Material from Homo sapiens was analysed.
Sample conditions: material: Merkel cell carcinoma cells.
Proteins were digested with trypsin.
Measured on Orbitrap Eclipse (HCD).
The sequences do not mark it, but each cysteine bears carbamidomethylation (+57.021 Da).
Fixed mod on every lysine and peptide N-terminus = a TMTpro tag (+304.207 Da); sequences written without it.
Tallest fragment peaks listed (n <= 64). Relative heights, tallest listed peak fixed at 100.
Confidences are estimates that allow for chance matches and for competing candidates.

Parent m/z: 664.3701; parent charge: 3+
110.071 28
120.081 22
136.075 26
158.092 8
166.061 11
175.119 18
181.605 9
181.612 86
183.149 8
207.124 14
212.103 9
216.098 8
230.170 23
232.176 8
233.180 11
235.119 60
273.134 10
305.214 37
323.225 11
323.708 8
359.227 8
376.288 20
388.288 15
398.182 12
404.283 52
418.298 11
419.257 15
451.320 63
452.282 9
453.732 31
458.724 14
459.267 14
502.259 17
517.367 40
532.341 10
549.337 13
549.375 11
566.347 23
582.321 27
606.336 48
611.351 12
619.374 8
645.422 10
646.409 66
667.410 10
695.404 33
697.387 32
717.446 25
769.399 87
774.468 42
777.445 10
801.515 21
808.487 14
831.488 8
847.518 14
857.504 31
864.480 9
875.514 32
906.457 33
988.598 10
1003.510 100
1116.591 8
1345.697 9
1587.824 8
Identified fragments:
175.119: y1 +R
459.267: y4 +LNG
606.336: y5 +F
769.399: y6 +Y
906.457: y7 +H
453.732: y7^2
1003.510: y8 +P
502.259: y8^2
1116.591: y9 +L
1345.697: y12 +AGT
1587.824: y14 +LE
404.283: b1 +V
517.367: b2 +L
646.409: b3 +E
717.446: b4 +A
774.468: b5 +G
875.514: b6 +T
988.598: b7 +L
158.092: y1-17
857.504: b6-18
376.288: a1
847.518: a6
207.124: internal-PH-28
235.119: internal-PH
398.182: internal-PHY
110.071: imm. H
120.081: imm. F
136.075: imm. Y
305.214: whole tag
Leading candidate: VLEAGTLPHYFLNGR
Conf.: 0.99
Formula: C86[13C]7H144N22[15N]2O24 | Explained intensity: 61% | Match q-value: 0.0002 | Protein: Transmembrane protein 102 (TMEM102, Q8N9M5) | Location: 444-458 | Observed mass: 1990.088 Da | Order not fixed by the main ion series: L12-G14